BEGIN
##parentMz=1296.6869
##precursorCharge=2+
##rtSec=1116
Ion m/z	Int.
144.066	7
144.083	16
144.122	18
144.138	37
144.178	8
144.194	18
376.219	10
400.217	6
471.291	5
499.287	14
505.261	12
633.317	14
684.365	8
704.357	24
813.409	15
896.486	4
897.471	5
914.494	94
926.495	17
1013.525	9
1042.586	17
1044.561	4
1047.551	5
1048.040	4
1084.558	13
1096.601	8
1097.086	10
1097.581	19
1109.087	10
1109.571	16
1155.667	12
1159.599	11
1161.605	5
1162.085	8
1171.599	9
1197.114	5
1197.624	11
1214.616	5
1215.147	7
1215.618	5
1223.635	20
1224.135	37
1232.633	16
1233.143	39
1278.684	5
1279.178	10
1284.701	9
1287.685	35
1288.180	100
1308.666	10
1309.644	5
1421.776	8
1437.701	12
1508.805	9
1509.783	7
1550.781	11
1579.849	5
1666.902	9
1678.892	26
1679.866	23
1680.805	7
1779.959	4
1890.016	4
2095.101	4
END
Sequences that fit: {"KAAEVGQELSASHELKPIAQETQK": "99%"}
Modified residues: none | Share of listed intensity explained: 77% | Bonds covered: 21 of 23 | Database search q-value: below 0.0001 | Protein: Uncharacterized protein (Amuc_1099, B2UR40) | Order not fixed by the main ion series: G6-Q7, P17-I18
Interpreted peaks: y3 376.219, y4 505.261, y5 633.317, y6 704.357, y8 914.494, y9 1042.586, y10 1155.667, y11 1284.701, y12 1421.776, y13 1508.805, y14 1579.849, y15 1666.902, y16 1779.959, y19^2+ 1047.551, y20^2+ 1097.086, y21^2+ 1161.605, y22^2+ 1197.114, y23^2+ 1232.633, b4 400.217, b5 499.287, b7 684.365, b8 813.409, b9 926.495, b10 1013.525, b11 1084.558, b12 1171.599, b13 1308.666, b14 1437.701, b15 1550.781, b16 1678.892, b20^2+ 1044.561, b21^2+ 1109.087, b22^2+ 1159.599, b23^2+ 1223.635, y8-H2O 896.486, y8-NH3 897.471, y23-NH3^2+ 1224.135, b23-H2O^2+ 1214.616, a5 471.291, precursor-H2O^2+ 1287.685, precursor-NH3^2+ 1288.180, y20^2+ M+1 1097.581, y22^2+ M+1 1197.624, y23^2+ M+1 1233.143

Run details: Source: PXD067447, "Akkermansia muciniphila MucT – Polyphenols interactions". The analysed material came from Akkermansia muciniphila ATCC BAA-835. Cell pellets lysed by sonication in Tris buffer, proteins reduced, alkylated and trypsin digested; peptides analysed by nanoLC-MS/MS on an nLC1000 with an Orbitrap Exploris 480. Sample conditions: strain: MucT (ATCC BAA-835); material: cells; medium: basal medium; treatment: vehicle control; time: 21 h. The protease used was trypsin. Acquisition: HCD on Orbitrap Exploris 480.